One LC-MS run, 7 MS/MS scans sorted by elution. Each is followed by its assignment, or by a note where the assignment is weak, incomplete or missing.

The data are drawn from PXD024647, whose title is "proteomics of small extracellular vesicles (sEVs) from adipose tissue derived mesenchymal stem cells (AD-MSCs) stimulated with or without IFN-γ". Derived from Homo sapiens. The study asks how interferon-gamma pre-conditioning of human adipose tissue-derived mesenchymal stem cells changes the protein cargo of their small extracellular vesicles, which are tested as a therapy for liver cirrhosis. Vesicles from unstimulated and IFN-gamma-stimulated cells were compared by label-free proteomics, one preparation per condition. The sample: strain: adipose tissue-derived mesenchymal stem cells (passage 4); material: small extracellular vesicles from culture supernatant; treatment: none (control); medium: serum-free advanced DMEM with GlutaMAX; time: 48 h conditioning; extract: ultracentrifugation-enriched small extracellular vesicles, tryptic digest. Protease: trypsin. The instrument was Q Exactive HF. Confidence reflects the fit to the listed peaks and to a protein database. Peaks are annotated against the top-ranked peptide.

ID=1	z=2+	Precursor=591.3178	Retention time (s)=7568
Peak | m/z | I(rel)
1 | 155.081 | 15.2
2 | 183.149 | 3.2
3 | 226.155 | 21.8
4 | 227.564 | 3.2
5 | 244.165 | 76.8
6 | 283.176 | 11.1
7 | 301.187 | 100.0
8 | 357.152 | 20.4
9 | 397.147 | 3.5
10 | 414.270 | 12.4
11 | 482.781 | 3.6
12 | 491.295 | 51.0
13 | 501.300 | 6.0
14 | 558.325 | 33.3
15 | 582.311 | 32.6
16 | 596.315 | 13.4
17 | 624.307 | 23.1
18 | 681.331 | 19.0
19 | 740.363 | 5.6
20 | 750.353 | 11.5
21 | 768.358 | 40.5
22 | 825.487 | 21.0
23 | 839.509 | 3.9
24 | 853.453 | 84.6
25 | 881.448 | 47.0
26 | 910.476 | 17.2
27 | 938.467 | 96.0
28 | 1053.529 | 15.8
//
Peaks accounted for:
  244.165 y2
  301.187 y3
  414.270 y4
  501.300 y5
  558.325 y6
  825.487 y9
  491.295 y10^2
  357.152 b3
  624.307 b6
  681.331 b7
  768.358 b8
  881.448 b9
  938.467 b10
  226.155 y2-H2O
  283.176 y3-H2O
  482.781 y10-NH3^2
  397.147 b4-NH3
  750.353 b8-H2O
  596.315 a6
  740.363 a8
  853.453 a9
  910.476 a10
  582.311 precursor-H2O^2
  155.081 internal-GP
Candidate sequences:
1. [Formyl]-GDRGPIGSIGPK	fairly high
Modified residues: formylation on the N-terminus | Chemical formula: C50H84N16O17 | Protein match: Collagen alpha-3(VI) chain (COL6A3, P12111) | Measured neutral mass: 1180.621 Da

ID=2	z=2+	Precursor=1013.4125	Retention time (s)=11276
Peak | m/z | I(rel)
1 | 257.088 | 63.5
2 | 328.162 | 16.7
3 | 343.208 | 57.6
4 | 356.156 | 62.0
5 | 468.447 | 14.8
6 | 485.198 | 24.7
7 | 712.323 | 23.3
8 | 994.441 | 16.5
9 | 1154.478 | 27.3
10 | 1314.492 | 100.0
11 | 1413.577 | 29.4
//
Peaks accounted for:
  343.208 y3
  994.441 y8
  1154.478 y9
  1314.492 y10
  1413.577 y11
  257.088 b2
  356.156 b3
  485.198 b4
  712.323 b6
  328.162 a3
Candidate sequences:
1. [Formyl]-NNVEQVC[Carbamidomethyl]C[Carbamidomethyl]SFEC[Carbamidomethyl]QPAR	fairly high
Modified residues: formylation on the N-terminus, carbamidomethylation on C7, carbamidomethylation on C8 and carbamidomethylation on C12 | Chemical formula: C80H124N26O30S3 | Protein match: Collagen alpha-1(VI) chain (COL6A1, P12109) | Measured neutral mass: 2024.810 Da

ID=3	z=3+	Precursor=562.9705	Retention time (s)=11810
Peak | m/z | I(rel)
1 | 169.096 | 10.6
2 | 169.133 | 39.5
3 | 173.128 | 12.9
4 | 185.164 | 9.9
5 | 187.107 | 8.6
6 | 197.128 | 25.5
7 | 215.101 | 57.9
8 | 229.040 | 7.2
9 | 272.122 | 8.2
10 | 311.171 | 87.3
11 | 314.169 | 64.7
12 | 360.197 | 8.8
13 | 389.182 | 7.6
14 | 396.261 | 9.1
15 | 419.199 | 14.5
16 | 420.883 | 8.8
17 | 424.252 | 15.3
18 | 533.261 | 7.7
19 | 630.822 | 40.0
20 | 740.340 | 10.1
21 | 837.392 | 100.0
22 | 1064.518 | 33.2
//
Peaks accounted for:
  360.197 y3
  740.340 y6
  837.392 y7
  419.199 y7^2
  1064.518 y9
  630.822 y11^2
  215.101 b2
  314.169 b3
  187.107 a2
  169.133 internal-PV-CO
  197.128 internal-PV
  311.171 internal-PVN
  424.252 internal-IPVN
Candidate sequences:
1. VDVIPVNLPGEH[Carbamidomethyl]GQR	low
2. VDVIPVNLPGE[Carbamidomethyl]HGQR	very low
The doubt is over which residue is modified.
Measured neutral mass: 1685.890 Da

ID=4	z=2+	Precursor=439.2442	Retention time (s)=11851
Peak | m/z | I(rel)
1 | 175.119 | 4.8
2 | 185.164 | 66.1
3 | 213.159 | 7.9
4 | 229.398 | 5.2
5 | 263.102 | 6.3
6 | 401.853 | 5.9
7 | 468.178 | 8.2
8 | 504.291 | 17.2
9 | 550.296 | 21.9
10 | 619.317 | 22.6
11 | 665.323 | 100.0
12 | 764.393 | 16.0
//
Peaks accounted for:
  175.119 y1
  550.296 y4
  665.323 y5
  764.393 y6
  213.159 b2
  185.164 a2
  263.102 internal-DF
Candidate sequences:
1. LVDFLS[Formyl]R	fairly high
Modified residues: formylation on S6 | Chemical formula: C40H64N10O12 | Protein match: Collagen alpha-3(VI) chain (COL6A3, P12111) | Measured neutral mass: 876.474 Da

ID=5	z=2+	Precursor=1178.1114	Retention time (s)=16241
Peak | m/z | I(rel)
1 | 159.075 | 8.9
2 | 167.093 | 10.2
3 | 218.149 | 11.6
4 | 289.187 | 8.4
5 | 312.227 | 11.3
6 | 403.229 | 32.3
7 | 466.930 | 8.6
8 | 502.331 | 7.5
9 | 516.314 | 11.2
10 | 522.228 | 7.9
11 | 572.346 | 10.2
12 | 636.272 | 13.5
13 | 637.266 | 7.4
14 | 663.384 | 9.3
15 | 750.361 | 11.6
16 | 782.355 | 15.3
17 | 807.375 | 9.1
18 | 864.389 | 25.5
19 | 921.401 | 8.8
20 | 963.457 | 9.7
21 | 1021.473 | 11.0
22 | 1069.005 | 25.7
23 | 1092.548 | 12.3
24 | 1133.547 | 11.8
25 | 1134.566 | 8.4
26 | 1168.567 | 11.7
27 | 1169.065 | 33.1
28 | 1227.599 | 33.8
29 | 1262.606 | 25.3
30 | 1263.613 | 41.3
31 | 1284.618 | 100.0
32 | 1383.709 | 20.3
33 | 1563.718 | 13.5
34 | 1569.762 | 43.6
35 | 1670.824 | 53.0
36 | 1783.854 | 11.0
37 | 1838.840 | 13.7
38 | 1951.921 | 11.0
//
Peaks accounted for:
  1284.618 y10
  1383.709 y11
  1569.762 y13
  1670.824 y14
  1783.854 y15
  312.227 b3
  572.346 b5
Candidate sequences:
1. IVVLM[Oxidation]LTGEVPEQQLEE[Carbamidomethyl]AQR	very low
2. IVVLM[Oxidation]LTGEVPEQQLE[Carbamidomethyl]EAQR	very low
3. IVVLM[Oxidation]LTGEVPE[Carbamidomethyl]QQLEEAQR	very low
The doubt is over which residue is modified.
Measured neutral mass: 2354.208 Da

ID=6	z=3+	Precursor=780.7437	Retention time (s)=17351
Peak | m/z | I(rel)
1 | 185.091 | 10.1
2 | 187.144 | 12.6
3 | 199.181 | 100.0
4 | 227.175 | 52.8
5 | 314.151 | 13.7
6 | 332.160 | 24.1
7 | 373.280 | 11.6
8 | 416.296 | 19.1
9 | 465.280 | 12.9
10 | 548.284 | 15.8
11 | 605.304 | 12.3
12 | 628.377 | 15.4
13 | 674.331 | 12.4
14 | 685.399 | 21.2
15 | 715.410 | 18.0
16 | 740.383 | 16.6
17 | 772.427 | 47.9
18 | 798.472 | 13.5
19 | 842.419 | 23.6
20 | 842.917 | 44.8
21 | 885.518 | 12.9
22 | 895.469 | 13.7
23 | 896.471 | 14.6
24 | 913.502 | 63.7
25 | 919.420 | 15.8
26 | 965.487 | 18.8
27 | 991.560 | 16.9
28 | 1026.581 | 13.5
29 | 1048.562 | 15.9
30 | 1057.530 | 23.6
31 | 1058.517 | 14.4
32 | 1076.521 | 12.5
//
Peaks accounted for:
  416.296 y3
  685.399 y5
  772.427 y6
  885.518 y7
  1048.562 y8
  842.419 y14^2
  965.487 y16^2
  1057.530 y18^2
  227.175 b2
  199.181 a2
  185.091 internal-PS
  314.151 internal-PSF-H2O
  332.160 internal-PSF
  842.917 y14^2 M+1
Candidate sequences:
1. LLPSFVSSENAFYLSPD[Carbamidomethyl]IRK	very low
Measured neutral mass: 2339.209 Da

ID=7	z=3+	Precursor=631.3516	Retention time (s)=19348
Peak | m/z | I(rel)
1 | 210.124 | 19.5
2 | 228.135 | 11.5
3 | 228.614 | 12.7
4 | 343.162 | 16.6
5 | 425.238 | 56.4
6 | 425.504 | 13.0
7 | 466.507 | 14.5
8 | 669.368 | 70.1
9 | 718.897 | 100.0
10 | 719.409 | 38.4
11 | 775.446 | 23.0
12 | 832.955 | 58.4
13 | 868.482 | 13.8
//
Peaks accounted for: nothing assigned
Candidate sequences: unidentified
Measured neutral mass: 1891.033 Da